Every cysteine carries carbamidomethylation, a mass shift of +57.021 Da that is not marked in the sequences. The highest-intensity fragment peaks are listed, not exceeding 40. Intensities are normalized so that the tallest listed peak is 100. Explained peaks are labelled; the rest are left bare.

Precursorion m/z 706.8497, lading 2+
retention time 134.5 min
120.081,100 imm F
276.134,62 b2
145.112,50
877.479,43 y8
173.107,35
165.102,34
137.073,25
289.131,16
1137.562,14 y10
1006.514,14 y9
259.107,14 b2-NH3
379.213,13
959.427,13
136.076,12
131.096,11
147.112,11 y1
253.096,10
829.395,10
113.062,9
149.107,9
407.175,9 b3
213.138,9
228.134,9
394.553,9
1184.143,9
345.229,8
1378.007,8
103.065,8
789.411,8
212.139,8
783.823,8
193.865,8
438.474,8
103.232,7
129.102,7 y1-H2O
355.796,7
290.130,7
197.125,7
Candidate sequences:
1. FQMEPNTGITFK 0.90
Chemical formula: C64H97N15O19S; Source protein: AAA+ ATPase domain-containing protein (LOC112275748, A0A2K1IJD0); Neutral mass: 1411.685 Da

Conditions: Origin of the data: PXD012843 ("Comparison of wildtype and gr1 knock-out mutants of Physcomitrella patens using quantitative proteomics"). Derived from Physcomitrium patens. The study asks how loss of the plastid/mitochondrial glutathione reductase GR1 affects the moss proteome and redox balance. Wild-type background (redox sensor line) and gr1 knockout protonema were metabolically labelled with 15N and mixed, under low light or after 1 h of high light, with one label swap per light condition. The sample: material: protonema; treatment: high light; time: 1 h; mixed genotypes: wild type background (plastid roGFP2 sensor line) and gr1 knockout. Enzyme used for proteolysis: trypsin. MS instrument: Q Exactive | fragmentation: HCD.